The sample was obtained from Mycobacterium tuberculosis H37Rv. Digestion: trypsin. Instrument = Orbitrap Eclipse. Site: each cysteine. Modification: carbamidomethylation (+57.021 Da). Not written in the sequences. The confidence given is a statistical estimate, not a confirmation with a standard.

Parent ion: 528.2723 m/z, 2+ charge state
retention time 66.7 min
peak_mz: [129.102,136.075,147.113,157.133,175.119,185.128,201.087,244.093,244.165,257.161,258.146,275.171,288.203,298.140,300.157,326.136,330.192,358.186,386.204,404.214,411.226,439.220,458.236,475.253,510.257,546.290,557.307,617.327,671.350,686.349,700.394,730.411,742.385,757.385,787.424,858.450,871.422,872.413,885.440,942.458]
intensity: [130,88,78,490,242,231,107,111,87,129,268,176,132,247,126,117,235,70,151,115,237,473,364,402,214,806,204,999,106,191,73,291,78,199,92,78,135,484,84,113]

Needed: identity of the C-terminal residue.
Lysine (K)

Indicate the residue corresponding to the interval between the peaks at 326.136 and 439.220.
The gap is 113.084, which matches leucine or isoleucine (L/I), residue mass 113.084.

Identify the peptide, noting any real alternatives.
[-17.0265]-QDVLAAAEQK
Confidence: near certain, 99%

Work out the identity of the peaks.
617.327	y6
546.290	y5
439.220	b4
475.253	y4
730.411	y7
258.146	y2-NH3
298.140	a3
411.226	a4
510.257	b5
275.171	y2
386.204	y3-H2O
129.102	y1-H2O
257.161	y2-H2O
326.136	b3
404.214	y3
201.087	internal-AE
147.113	y1
Further peaks fit a co-eluting peptide: ALDAEVPADR (2+), giving y1 175.119, b2 185.128, b3 300.157, y4 458.236, y5 557.307, y6 686.349, y7 757.385, y8 872.413